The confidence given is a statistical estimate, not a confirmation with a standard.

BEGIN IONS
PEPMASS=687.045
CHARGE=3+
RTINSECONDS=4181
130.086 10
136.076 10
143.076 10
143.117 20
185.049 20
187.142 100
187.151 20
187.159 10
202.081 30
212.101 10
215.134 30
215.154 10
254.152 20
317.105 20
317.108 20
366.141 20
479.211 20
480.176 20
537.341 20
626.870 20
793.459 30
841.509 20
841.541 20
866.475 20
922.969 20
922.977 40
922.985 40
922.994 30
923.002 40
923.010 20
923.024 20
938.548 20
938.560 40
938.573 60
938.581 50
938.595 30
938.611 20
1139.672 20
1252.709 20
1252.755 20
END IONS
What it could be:
- TLNSDYILSNPPKEILNK, 60%
Fragment matches:
* 130.086 = y1-NH3
* 136.076 = imm Y
* 187.142 = a2
* 317.108 = internal NSD
* 479.211 = internal SDYI
* 480.176 = internal NSDY
* 626.870 = y11++
* 841.509 = y7
* 922.994 = y16++
* 938.573 = y8
* 1252.709 = y11

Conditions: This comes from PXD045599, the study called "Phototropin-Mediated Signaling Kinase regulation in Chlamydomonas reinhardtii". The sample comes from Chlamydomonas reinhardtii. The digestion used trypsin. MS/MS acquired on TripleTOF 5600.